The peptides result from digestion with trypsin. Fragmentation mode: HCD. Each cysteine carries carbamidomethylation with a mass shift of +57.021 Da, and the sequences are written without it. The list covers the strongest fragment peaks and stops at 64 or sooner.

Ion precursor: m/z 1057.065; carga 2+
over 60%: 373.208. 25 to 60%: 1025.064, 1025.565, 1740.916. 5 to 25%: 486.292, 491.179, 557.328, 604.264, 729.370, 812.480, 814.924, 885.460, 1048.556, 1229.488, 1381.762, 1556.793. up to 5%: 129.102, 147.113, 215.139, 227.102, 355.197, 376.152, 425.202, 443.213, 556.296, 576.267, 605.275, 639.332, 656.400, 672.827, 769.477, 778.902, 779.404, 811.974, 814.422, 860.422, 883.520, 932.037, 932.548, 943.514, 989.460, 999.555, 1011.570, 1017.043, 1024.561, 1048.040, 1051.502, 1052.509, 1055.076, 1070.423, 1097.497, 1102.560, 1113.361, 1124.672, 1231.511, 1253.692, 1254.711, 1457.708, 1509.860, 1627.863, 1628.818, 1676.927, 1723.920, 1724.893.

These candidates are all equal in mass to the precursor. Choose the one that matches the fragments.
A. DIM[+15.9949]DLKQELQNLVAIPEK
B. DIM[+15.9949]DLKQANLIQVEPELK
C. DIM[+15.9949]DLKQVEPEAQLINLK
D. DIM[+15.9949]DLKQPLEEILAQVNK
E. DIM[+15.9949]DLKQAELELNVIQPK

Selected: A, DIM[+15.9949]DLKQELQNLVAIPEK. Series b and y, matched ions: 27 for A, 14 for B, 10 for C, 10 for D and 12 for E.

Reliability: high
Assignments:
y_1	147.113
y_3	373.208
y_4	486.292
y_5	557.328
y_6	656.400
y_7	769.477
y_8	883.520
y_9	1011.570
y_10	1124.672
y_11	1253.692
y_12	1381.762
y_13	1509.860
y_14 2+	811.974
y_17 2+	999.555
b_3	376.152
b_4	491.179
b_5	604.264
b_7	860.422
b_8	989.460
b_9	1102.560
b_11 2+	672.827
b_12	1457.708
b_12 2+	729.370
b_13	1556.793
b_13 2+	778.902
b_14 2+	814.422
b_15	1740.916
y_1-H2O	129.102
y_3-H2O	355.197
b_15-CH4SO	1676.927
b_15-NH3	1723.920
a_5	576.267
prec-CH4SO 2+	1025.064
prec-H2O 2+	1048.040
prec-NH3 2+	1048.556
int. PE	227.102
b_13 2+ 13C	779.404
y_14 2+ 13C	812.480
b_14 2+ 13C	814.924
prec-CH4SO 2+ 13C	1025.565